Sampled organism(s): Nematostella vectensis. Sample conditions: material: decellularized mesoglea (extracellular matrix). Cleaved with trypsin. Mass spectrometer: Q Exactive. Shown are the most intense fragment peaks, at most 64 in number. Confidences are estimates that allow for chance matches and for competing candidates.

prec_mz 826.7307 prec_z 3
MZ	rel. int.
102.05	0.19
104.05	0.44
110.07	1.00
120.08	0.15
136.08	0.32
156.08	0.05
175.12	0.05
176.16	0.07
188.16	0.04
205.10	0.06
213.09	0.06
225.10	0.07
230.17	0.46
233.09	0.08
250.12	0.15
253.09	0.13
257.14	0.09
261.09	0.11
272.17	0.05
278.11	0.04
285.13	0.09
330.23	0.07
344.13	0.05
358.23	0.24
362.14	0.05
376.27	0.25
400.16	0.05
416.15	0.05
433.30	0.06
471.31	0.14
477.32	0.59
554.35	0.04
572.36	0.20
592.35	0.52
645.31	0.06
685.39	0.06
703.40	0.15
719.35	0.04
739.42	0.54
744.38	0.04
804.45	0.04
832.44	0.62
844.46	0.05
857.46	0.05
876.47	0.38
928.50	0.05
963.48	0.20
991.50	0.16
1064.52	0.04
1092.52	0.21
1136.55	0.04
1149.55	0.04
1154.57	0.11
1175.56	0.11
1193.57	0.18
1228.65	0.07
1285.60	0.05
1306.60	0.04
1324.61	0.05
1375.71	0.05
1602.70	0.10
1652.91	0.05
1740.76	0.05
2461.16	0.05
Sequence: [TMT6plex]-QLTMEMETMYDHFDTK[TMT6plex]
Reliability: 99%
Precursor mass error: +0.8 ppm; Share of listed intensity explained: 88%; Backbone bonds with an ion: 15 of 15; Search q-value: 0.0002; Neutral mass: 2477.170 Da; Order taken from the database: none
Peak annotations: imm. E 102.05, imm. M 104.05, imm. H 110.07, imm. F 120.08, imm. Y 136.08, int. TM-CO 205.10, int. DH-CO 225.10, tag ion 230.17, int. TM 233.09, int. DH 253.09, int. HF-CO 257.14, int. ME 261.09, int. HF 285.13, a1 330.23, int. TME-H2O 344.13, b1 358.23, int. TME 362.14, y1 376.27, int. DHF 400.16, int. YDH 416.15, b2 471.31, y2 477.32, b3-H2O 554.35, b3 572.36, y3 592.35, b4-H2O 685.39, b4 703.40, y4 739.42, a5 804.45, b5 832.44, y5 876.47, b6 963.48, y6 991.50, a7 1064.52, b7 1092.52, y7-H2O 1136.55, y7 1154.57, b8-H2O 1175.56, b8 1193.57, y8 1285.60, b9-H2O 1306.60, b9 1324.61, b11 1602.70